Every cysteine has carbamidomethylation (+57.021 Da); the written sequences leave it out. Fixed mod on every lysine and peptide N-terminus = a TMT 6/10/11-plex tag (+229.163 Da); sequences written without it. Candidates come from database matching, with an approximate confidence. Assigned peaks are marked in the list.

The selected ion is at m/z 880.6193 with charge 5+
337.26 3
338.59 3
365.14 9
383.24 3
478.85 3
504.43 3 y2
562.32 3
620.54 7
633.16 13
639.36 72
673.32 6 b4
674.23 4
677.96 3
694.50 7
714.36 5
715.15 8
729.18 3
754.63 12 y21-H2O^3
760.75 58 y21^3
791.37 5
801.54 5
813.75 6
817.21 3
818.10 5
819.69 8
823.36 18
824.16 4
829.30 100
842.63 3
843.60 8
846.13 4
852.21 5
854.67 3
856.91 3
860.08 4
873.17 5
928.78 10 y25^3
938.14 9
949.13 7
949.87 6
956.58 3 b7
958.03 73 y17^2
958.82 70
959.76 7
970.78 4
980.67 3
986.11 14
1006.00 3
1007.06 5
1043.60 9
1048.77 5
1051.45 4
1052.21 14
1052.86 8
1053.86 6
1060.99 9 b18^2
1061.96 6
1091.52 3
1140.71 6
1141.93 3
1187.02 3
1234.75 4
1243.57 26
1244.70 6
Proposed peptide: QGEEPEGATESTGNQESCPPGIPDTGSASRPDTPGTAQK - 0.90
Molecular formula: C174[13C]8H290N50[15N]2O72S | Bonds covered: 6 of 38 | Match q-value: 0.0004 | Protein match: Protein phosphatase 1 regulatory subunit 1A (Ppp1r1a, Q9ERT9) | Protein's organism: Mus musculus | Precursor neutral mass: 4398.060 Da

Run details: Derived from Mus musculus. The sample was digested using trypsin. Fragment ions were generated by CID. Fragments were measured at unit resolution, so match them within 0.5 m/z.